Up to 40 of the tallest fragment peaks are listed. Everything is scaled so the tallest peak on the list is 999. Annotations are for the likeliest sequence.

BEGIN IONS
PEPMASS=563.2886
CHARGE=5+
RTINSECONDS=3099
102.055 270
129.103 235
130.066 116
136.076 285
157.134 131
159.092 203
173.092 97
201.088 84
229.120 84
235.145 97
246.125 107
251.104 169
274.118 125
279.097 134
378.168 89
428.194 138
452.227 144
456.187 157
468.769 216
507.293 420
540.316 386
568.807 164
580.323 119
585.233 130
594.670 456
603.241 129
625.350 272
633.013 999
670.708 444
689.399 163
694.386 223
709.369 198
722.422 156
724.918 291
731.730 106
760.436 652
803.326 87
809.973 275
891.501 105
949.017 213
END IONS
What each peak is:
* 102.055 = a1
* 136.076 = imm(Y)
* 159.092 = imm(W)
* 173.092 = a2
* 201.088 = b2
* 229.120 = internal LD
* 246.125 = internal SW-28
* 251.104 = internal DY-28
* 274.118 = internal SW
* 279.097 = internal DY
* 378.168 = internal DYV
* 452.227 = y4
* 456.187 = b4-18
* 468.769 = y8^2
* 507.293 = y14^3
* 540.316 = y15^3
* 568.807 = y10^2
* 580.323 = y5
* 585.233 = b5-18
* 594.670 = y16^3
* 603.241 = b5
* 625.350 = y11^2
* 633.013 = y17^3
* 670.708 = y18^3
* 689.399 = y12^2
* 694.386 = y19^3
* 709.369 = y6
* 724.918 = y13^2
* 760.436 = y14^2
* 803.326 = b7
* 809.973 = y15^2
* 891.501 = y16^2
* 949.017 = y17^2
Interpretation: EASWEEALDYVAAKLAEVKEKYGGR (prob. 99%)
Elemental formula: C126H194N32O41 | Mass error: -0.5 ppm | Share of listed intensity explained: 89% | Cleavages seen: 16 of 24 | Residues whose order the peaks leave open: E1-A2, S3-E5, A16-E17, V18-K19, Y22-R25

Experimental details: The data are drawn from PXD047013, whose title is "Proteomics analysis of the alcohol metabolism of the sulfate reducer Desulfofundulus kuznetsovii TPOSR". The sample was obtained from Desulfofundulus sp. TPOSR. Recorded for this sample: strain: TPOSR (DSM 110707); genome: GCF_011393055.1; material: cells; treatment: lactate (20 mM) as electron donor; time: mid-exponential phase. Enzymatic digestion was performed using trypsin. The measurements used Orbitrap Exploris 480 as the mass spectrometer and HCD for fragmentation.